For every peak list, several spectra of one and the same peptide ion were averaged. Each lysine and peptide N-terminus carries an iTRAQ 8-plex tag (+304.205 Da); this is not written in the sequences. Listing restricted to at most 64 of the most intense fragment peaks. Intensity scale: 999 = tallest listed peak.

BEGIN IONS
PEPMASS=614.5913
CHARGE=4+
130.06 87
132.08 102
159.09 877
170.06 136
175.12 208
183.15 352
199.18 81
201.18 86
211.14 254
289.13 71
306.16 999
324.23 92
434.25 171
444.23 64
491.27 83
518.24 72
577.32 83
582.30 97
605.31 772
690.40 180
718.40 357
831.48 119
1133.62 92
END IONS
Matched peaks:
y1: 175.12
y2: 306.16
y4: 518.24
y7²⁺: 444.23
b1: 434.25
b2: 491.27
b3: 605.31
b4: 718.40
b5: 831.48
y2-NH3: 289.13
a3: 577.32
a4: 690.40
int(PL-CO): 183.15
int(PL): 211.14
int(PLL): 324.23
imm. W: 159.09
Shortlist:
  EGNLIWPLLLDNVRPDMR - 0.99
Modifications: only the fixed ones
Elemental formula: C103[13C]7H179N30[15N]O30S
Calculated mass: 2454.3360 Da
Share of listed intensity explained: 87%
Backbone bonds with an ion: 9 of 17
Protein match: NADP-dependent glyceraldehyde-3-phosphate dehydrogenase (ALDH11A3, Q1WIQ6)
Residues: 369-386
Stretches of unproven order: W6-D11, N12-R14, P15-D16

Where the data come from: The sample comes from Arabidopsis thaliana. Fragmentation: HCD.